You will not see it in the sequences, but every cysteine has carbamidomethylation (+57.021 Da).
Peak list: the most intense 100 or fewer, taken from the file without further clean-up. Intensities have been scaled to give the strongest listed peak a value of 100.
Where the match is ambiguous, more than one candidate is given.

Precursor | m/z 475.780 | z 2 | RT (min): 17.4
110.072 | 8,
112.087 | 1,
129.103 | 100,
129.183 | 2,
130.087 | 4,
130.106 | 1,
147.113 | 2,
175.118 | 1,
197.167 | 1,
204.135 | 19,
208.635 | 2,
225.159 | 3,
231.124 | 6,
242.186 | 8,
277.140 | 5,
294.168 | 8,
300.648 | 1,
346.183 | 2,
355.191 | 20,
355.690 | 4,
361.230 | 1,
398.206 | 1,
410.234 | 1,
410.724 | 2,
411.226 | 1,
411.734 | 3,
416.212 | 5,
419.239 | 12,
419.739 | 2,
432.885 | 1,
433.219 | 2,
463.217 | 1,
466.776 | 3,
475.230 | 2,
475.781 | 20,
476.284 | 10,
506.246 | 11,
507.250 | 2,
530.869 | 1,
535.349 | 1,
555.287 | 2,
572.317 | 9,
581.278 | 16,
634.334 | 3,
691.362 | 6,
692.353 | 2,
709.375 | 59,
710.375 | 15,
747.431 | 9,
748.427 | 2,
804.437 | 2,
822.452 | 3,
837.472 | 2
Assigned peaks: 110.072 (imm H) | 112.087 (imm R-17) | 129.103 (y(1)-18) | 130.087 (y(1)-17) | 130.106 (y(1)-18 M+1) | 147.113 (y(1)) | 204.135 (y(2)) | 225.159 (b(2)-17) | 242.186 (b(2)) | 294.168 (internal-HR) | 346.183 (y(6)-18(2+)) | 355.191 (y(6)(2+)) | 355.690 (y(6)(2+) M+1) | 398.206 (y(4)-18) | 410.234 (y(7)-18(2+)) | 410.724 (y(7)-17(2+)) | 411.226 (y(7)-17(2+) M+1) | 416.212 (y(4)) | 419.239 (y(7)(2+)) | 419.739 (y(7)(2+) M+1) | 466.776 (p-18(2+)) | 475.781 (p(2+)) | 476.284 (p(2+) M+1) | 506.246 (internal-HRPD) | 507.250 (internal-HRPD M+1) | 535.349 (b(4)) | 555.287 (y(5)-17) | 572.317 (y(5)) | 691.362 (y(6)-18) | 692.353 (y(6)-17) | 709.375 (y(6)) | 710.375 (y(6) M+1) | 747.431 (b(6)) | 837.472 (y(7))
Match: LKHRPDGK [0.99]
Chemical formula: C41H71N15O11
Calculated mass: 949.5457 Da
Matched intensity: 87%
Backbone bonds with an ion: 6 of 7
From protein: C-1-tetrahydrofolate synthase, cytoplasmic (MTHFD1, P11586)
Position in protein: 363-370

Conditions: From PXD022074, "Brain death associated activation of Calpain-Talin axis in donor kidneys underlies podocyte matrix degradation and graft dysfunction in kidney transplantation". Taxonomy: Homo sapiens. Sample details: run type: fraction series; material: kidney cortex biopsy, pooled; fraction: gel slice 07. Digest: trypsin. The instrument used was Q Exactive HF.